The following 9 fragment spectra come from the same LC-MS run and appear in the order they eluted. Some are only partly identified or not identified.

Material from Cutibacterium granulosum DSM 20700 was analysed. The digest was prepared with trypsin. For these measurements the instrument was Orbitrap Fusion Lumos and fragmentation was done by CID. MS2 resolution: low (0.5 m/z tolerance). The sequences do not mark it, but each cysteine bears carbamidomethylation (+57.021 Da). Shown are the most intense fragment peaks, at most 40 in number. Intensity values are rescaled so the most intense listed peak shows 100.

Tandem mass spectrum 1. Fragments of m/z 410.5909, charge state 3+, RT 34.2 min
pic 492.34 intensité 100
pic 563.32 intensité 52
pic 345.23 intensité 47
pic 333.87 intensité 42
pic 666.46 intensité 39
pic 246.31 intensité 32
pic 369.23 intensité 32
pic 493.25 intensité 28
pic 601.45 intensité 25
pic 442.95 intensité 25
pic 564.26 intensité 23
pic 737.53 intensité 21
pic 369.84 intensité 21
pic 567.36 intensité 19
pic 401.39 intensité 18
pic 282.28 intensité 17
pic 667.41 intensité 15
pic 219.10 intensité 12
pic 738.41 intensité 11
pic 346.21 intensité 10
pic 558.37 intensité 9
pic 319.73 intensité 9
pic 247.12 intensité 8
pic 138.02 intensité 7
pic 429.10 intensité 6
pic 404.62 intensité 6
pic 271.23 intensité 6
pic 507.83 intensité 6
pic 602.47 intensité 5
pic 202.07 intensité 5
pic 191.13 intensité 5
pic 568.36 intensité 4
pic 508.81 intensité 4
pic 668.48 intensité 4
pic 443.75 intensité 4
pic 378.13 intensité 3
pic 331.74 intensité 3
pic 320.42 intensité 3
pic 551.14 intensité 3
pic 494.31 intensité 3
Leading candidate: LTRPVVAFVAR with an M+1 precursor, probability 0.99
Assigned peaks: {"246.31": "y2+", "282.28": "y5++", "331.74": "y6++", "333.87": "b6++", "345.23": "y3+", "369.23": "b7++", "442.95": "b8++", "492.34": "y4+", "493.25": "y4+ iso1", "507.83": "y9++", "558.37": "y10++", "563.32": "y5+", "564.26": "y5+ iso1", "567.36": "b5+", "568.36": "b5+ iso1", "666.46": "b6+", "667.41": "b6+ iso1", "737.53": "b7+", "738.41": "b7+ iso1"}

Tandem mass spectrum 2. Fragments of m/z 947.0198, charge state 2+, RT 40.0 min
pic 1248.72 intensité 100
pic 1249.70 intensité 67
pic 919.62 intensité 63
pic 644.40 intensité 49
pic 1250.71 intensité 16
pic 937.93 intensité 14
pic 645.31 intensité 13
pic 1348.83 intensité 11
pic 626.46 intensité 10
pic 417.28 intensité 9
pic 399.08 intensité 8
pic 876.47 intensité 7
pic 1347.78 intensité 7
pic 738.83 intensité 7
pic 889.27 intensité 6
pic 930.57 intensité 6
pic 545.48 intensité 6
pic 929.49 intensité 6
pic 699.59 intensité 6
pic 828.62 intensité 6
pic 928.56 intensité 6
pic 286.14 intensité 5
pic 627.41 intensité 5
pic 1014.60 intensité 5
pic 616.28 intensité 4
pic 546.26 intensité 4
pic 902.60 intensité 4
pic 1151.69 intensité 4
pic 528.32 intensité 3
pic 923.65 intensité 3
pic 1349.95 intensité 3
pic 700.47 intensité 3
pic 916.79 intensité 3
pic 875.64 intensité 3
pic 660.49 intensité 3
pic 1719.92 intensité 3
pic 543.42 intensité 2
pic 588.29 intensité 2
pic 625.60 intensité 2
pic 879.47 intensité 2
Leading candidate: DTSLKVPHGEEGVVIGVR with an M+1 precursor, probability 0.99
Assigned peaks: {"286.14": "b3-H2O+", "417.28": "b4+", "528.32": "b5-NH3+", "543.42": "y5+", "545.48": "b5+", "626.46": "b6-H2O+", "644.40": "b6+", "645.31": "b6+ iso1", "699.59": "y7+", "700.47": "y7+ iso1", "828.62": "y8+", "889.27": "y17++", "1014.60": "y10+", "1151.69": "y11+", "1248.72": "y12+", "1249.70": "y12+ iso1", "1250.71": "b12+", "1347.78": "y13+"}

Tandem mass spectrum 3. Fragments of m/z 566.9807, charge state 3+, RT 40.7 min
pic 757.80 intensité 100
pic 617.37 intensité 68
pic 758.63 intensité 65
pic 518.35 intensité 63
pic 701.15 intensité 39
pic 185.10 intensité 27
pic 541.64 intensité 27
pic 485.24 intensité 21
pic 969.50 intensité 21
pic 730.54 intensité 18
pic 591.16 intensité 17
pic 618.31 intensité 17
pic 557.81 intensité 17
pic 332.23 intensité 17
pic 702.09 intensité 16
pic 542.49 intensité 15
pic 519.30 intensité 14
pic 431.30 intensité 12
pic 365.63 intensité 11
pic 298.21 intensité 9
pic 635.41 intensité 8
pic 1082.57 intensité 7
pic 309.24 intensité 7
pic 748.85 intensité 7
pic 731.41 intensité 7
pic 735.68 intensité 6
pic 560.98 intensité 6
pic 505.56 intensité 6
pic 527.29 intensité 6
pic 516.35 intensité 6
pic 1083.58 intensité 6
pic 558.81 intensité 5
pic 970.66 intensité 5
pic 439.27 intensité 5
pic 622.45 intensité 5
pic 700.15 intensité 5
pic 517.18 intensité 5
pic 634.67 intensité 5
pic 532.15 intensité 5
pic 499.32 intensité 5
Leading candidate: AIIFN(+0.98)HSGQIVSVGQK, probability 0.45; AIIFNHSGQ(+0.98)IVSVGQK, probability 0.40
The peaks do not settle the modification site.
Assigned peaks (top candidate): {"185.10": "b2+", "298.21": "b3+", "309.24": "y6++", "332.23": "y3+", "365.63": "y7++", "431.30": "y4+", "485.24": "b9++", "518.35": "y5+", "519.30": "y5+ iso1", "541.64": "b10++", "560.98": "precursor-H2O+++", "591.16": "b11++", "617.37": "y6+", "618.31": "y6+ iso1", "701.15": "y13++", "730.54": "y7+", "731.41": "y7+ iso1", "748.85": "y14-H2O++", "757.80": "y14++", "969.50": "b9+", "970.66": "b9+ iso1", "1082.57": "b10+", "1083.58": "b10+ iso1"}

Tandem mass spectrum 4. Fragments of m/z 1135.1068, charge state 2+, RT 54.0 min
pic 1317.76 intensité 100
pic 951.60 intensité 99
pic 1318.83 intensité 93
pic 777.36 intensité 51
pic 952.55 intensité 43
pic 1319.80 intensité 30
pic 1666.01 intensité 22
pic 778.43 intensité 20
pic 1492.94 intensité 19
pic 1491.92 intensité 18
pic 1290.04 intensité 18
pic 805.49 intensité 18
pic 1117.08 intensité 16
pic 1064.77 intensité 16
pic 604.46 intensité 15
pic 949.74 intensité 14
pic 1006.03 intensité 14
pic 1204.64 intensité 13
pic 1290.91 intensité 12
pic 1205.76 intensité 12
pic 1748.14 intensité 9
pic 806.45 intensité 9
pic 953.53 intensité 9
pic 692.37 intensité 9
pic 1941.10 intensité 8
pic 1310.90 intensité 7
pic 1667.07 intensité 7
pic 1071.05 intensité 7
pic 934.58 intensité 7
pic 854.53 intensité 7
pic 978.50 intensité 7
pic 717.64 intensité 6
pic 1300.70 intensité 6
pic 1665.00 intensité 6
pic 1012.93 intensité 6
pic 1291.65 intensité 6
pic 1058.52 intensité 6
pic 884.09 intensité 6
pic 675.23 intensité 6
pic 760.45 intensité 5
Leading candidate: RGDYLGDTVQVIPHITNEIK with an M+1 precursor, probability 0.90
Assigned peaks: {"604.46": "y5+", "717.64": "y6+", "760.45": "b7-NH3+", "777.36": "b7+", "778.43": "b7+ iso1", "854.53": "y7+", "934.58": "y8-NH3+", "951.60": "y8+", "952.55": "y8+ iso1", "1064.77": "y9+", "1204.64": "b11+", "1205.76": "b11+ iso1", "1300.70": "b12-NH3+", "1317.76": "b12+", "1318.83": "b12+ iso1", "1491.92": "y13+", "1492.94": "y13+ iso1", "1665.00": "b15+"}

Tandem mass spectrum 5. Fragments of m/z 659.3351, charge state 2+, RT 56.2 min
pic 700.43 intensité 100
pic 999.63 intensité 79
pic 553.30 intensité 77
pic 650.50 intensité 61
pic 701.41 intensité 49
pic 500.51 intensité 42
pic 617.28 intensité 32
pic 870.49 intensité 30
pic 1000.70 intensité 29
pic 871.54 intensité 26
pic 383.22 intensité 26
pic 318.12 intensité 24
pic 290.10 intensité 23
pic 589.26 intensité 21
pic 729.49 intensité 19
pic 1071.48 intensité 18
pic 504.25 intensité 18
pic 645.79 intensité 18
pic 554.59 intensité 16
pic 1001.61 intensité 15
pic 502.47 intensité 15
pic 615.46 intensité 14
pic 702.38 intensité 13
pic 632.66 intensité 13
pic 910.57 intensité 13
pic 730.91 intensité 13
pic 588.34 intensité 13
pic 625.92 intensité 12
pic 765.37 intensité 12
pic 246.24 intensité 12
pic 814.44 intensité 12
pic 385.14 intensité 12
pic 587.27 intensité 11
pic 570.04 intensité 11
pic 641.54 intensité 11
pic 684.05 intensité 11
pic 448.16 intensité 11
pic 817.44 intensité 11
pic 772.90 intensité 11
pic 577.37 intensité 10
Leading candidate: WMEGIFGLHAR with an M+1 precursor, probability 0.99
Assigned peaks: {"246.24": "y2+", "290.10": "a2+", "318.12": "b2+", "383.22": "y3+", "500.51": "y9++", "504.25": "b4+", "553.30": "y5+", "589.26": "a5+", "617.28": "b5+", "700.43": "y6+", "701.41": "y6+ iso1", "870.49": "y8+", "999.63": "y9+", "1000.70": "y9+ iso1", "1071.48": "b9+"}

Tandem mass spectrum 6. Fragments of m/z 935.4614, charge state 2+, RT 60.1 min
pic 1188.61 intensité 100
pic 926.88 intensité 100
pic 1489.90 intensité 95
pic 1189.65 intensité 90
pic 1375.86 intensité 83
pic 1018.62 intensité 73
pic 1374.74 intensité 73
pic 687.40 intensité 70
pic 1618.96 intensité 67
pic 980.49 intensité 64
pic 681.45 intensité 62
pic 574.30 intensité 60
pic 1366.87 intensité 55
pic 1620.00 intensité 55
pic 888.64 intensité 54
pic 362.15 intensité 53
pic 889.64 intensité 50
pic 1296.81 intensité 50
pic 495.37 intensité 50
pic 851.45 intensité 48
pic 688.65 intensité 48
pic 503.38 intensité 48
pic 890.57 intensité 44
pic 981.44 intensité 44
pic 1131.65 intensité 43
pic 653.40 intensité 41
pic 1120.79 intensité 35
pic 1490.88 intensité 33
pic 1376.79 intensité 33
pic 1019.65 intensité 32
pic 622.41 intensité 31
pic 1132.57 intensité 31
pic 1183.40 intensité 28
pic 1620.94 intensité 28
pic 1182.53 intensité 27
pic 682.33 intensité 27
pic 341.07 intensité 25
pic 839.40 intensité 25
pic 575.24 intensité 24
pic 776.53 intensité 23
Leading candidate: HLEDWGLESDIATLNR with an M+1 precursor, probability 0.98
Assigned peaks: {"362.15": "b3-H2O+", "495.37": "b4+", "503.38": "y4+", "574.30": "y5+", "575.24": "y5+ iso1", "681.45": "b5+", "682.33": "b5+ iso1", "687.40": "y6+", "851.45": "b7+", "926.88": "precursor-NH3++", "980.49": "b8+", "981.44": "b8+ iso1", "1018.62": "y9+", "1019.65": "y9+ iso1", "1131.65": "y10+", "1132.57": "y10+ iso1", "1182.53": "b10+", "1188.61": "y11+", "1189.65": "y11+ iso1", "1366.87": "b12+", "1374.74": "y12+", "1489.90": "y13+", "1490.88": "y13+ iso1", "1618.96": "y14+", "1620.00": "y14+ iso1"}

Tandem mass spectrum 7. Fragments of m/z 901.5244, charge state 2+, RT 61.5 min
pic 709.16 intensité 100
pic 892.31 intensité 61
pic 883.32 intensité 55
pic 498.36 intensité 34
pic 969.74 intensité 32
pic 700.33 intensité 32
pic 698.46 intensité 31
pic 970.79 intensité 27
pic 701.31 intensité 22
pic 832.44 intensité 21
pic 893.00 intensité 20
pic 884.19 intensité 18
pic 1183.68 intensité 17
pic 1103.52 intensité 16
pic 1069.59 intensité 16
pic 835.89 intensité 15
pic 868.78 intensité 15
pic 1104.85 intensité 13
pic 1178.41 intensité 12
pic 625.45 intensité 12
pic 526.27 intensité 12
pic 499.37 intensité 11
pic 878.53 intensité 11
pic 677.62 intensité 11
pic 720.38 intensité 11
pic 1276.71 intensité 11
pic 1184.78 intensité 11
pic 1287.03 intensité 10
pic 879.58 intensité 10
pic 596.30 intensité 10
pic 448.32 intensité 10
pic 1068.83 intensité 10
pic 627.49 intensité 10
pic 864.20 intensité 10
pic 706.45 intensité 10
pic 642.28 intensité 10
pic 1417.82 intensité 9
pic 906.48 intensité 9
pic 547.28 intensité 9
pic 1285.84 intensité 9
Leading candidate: IVGDPHNVTGISLPLLR with an M+1 precursor, probability 0.95
Assigned peaks: {"498.36": "y4+", "499.37": "y4+ iso1", "698.46": "y6+", "709.16": "y13++", "832.44": "b8+", "892.31": "precursor-H2O++", "969.74": "y9+", "1068.83": "y10+", "1103.52": "b11+"}

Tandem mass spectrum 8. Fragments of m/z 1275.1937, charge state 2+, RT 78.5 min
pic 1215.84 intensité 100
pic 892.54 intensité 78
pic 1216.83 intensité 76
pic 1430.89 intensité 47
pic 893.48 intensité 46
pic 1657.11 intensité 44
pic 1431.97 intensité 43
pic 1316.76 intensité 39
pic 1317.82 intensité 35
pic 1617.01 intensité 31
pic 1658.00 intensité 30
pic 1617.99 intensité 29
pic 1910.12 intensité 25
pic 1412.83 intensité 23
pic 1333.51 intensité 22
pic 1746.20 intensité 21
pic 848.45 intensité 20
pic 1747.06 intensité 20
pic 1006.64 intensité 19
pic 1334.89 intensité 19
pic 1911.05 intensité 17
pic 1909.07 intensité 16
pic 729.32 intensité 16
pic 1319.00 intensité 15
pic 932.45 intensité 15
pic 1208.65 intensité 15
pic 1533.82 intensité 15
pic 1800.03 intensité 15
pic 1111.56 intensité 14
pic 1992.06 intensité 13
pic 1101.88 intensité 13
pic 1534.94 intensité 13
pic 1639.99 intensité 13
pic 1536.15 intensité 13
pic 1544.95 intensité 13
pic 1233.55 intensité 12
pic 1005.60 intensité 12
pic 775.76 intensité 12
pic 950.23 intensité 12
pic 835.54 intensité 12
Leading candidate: LGIENLYESVNTPLIGYLNNAIK with an M+1 precursor, probability 0.30; LGIENLYESVN(+0.98)TPLIGYLNNAIK, probability 0.30; LGIEN(+0.98)LYESVNTPLIGYLNNAIK, probability 0.30
Either deamidation, or the instrument picked a heavier isotope.
Assigned peaks (top candidate): {"835.54": "y7+", "892.54": "y8+", "893.48": "y8+ iso1", "932.45": "b8+", "1005.60": "y9+", "1101.88": "b10-NH3+ or y10-NH3+", "1215.84": "y11+", "1216.83": "y11+ iso1", "1316.76": "y12+", "1317.82": "y12+ iso1", "1333.51": "b12+", "1412.83": "b13-H2O+ or y13-H2O+", "1430.89": "y13+", "1431.97": "y13+ iso1", "1617.01": "y15+", "1617.99": "y15+ iso1", "1639.99": "b15-NH3+", "1657.11": "b15+", "1658.00": "b15+ iso1", "1746.20": "y16+", "1747.06": "y16+ iso1", "1909.07": "y17+"}

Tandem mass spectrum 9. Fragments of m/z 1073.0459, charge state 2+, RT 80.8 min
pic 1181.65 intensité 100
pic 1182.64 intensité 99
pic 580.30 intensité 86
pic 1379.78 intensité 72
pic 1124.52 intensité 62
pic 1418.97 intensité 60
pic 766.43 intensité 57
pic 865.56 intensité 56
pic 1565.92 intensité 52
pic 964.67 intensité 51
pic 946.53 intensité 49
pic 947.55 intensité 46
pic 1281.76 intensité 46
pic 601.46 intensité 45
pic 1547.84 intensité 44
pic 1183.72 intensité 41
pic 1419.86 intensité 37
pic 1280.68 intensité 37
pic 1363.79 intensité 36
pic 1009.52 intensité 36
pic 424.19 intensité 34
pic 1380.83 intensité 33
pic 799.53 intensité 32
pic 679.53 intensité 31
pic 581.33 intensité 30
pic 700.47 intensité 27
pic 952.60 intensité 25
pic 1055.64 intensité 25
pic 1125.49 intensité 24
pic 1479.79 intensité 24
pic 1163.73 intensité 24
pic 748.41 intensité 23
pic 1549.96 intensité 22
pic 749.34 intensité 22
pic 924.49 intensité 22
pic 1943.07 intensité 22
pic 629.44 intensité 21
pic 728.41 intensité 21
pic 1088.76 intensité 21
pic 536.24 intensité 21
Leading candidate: FSFTALVVVGDGN(+0.98)GTVGVGYGK, probability 0.85
Assigned peaks: {"424.19": "y4+", "536.24": "b5-H2O+", "580.30": "y6+", "581.33": "y6+ iso1", "679.53": "y7+", "748.41": "b7-H2O+", "766.43": "b7+", "865.56": "b8+", "946.53": "b9-H2O+", "952.60": "y10+", "964.67": "b9+", "1009.52": "y11+", "1124.52": "y12+", "1125.49": "y12+ iso1", "1163.73": "y13-H2O+", "1181.65": "y13+", "1280.68": "y14+", "1379.78": "y15+", "1380.83": "y15+ iso1", "1547.84": "b16-H2O+", "1565.92": "b16+"}